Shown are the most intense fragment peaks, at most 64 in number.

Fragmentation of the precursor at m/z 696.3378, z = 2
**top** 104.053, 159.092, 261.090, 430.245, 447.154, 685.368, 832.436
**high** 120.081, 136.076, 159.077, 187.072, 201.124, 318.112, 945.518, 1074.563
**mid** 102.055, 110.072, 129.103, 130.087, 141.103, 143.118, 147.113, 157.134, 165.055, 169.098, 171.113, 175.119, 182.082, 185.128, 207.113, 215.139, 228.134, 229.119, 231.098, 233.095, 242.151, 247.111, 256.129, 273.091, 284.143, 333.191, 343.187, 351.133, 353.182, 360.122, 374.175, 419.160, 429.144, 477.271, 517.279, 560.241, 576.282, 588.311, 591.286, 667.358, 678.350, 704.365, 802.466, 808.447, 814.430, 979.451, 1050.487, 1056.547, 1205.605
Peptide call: DAMEIFPASPWK [firm, 99%]
Chemical formula: C65H94N14O18S; Theoretical neutral mass: 1390.6591 Da; Explained intensity: 72%; Bonds covered: 10 of 11; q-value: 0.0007; Measured neutral mass: 1390.661 Da; Stretches of unproven order: D1-A2
Peak annotations:
102.055 → imm E
104.053 → imm M
120.081 → imm F
129.103 → y1-18
130.087 → y1-17
141.103 → int. PA-28
147.113 → y1
159.077 → a2
159.092 → imm W
169.098 → int. PA
187.072 → b2
233.095 → int. ME-28
256.129 → int. PAS
261.090 → int. ME
318.112 → b3
333.191 → y2
343.187 → y6^2
353.182 → int. PASP
374.175 → int. MEI
419.160 → a4
429.144 → b4-18
430.245 → y3
447.154 → b4
517.279 → y4
560.241 → b5
588.311 → y5
667.358 → y6-18
685.368 → y6
814.430 → y7-18
832.436 → y7
945.518 → y8
1056.547 → y9-18
1074.563 → y9
1205.605 → y10

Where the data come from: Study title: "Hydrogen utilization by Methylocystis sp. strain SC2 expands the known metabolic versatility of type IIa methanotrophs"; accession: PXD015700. The material is from Methylocystis hydrogenophila. Experimental condition: strain: SC2; material: cells. Protease used: trypsin. The mass spectrometer was Q Exactive.